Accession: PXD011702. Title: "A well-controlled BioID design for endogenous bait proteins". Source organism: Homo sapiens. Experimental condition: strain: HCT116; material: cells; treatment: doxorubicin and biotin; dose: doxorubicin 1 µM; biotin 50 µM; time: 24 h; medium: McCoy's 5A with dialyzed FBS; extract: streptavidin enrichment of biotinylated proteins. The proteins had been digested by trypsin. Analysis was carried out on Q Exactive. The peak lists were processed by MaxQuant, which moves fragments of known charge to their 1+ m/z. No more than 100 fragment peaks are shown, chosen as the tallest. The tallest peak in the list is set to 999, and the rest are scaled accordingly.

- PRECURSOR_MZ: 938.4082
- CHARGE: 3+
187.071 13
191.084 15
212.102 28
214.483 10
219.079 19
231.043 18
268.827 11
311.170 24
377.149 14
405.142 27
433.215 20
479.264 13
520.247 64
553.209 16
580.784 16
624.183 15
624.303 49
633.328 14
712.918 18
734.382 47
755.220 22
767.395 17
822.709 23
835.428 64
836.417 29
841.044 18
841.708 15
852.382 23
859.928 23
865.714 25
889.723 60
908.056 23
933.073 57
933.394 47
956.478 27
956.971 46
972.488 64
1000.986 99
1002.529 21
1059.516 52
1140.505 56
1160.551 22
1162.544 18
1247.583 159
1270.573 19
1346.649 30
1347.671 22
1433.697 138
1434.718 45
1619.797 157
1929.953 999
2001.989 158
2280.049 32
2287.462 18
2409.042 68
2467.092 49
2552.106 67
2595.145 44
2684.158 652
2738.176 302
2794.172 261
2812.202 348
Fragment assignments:
y5	433.215
y6 +S	520.247
y7 +I	633.328
y8 +T	734.382
y9 +T	835.428
y10 +H	972.488
y11 +S	1059.516
y12 +T	1160.551
y12(2+)	580.784
y13 +S	1247.583
y13(2+)	624.303
y14 +V	1346.649
y15 +S	1433.697
y17 +SV	1619.797
y18(2+) +V	859.928
y20 +PN	1929.953
y21(2+) +A	1000.986
y22 +C(gsh)	2409.042
y24 +GE	2595.145
y24(3+)	865.714
b2 +MS	219.079
b4 +GE	405.142
b24	2552.106
y20-18(2+)	956.478
y20-17(2+)	956.971
a2	191.084
a4	377.149
int GE	187.071
int PN	212.102
int PNV	311.170
Top hit: MSGEC(gsh)APNVSVSVSTSHTTISGGGSR (confidence 0.90)
Mass error: -1.2 ppm | Intensity explained: 50% | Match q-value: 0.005 | Species: Homo sapiens | Order taken from the database: M1-S2, G3-E4, P7-N8, S10-V11, S25-R26